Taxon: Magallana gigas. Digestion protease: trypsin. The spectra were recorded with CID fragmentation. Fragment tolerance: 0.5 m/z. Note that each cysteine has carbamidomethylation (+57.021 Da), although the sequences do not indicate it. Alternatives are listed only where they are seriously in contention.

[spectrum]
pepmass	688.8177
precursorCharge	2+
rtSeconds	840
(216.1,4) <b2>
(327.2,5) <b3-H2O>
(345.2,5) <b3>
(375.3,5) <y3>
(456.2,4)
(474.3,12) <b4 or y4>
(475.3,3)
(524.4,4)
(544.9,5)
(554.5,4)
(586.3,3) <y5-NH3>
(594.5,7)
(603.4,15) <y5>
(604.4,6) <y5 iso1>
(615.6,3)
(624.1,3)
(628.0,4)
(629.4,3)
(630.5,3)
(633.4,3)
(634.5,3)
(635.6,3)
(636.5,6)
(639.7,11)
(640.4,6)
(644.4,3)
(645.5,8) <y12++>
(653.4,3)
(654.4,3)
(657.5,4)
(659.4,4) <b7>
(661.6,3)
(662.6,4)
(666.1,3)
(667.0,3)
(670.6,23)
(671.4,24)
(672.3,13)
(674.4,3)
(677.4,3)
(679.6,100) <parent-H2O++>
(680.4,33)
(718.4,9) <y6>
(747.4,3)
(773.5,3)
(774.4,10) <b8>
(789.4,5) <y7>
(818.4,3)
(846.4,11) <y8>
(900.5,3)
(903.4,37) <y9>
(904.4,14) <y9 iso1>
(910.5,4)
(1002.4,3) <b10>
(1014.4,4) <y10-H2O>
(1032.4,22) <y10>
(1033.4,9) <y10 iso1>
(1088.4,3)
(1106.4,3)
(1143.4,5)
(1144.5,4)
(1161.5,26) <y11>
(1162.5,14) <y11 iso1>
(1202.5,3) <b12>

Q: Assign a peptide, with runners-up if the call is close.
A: SKEEGGADEVAER
Match probability: 99%

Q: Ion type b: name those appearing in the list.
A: b2, b3, b7, b8, b10 and b12.

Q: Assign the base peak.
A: The peak at m/z 679.6 is assigned to parent-H2O++, which represents the whole peptide after loss of water.

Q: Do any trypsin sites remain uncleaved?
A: 1: after K2.

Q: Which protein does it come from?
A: Villin-1 (CGI_10025594, K1RGK4), residues 237 to 249; the same sequence is also encoded elsewhere (other genes: 1).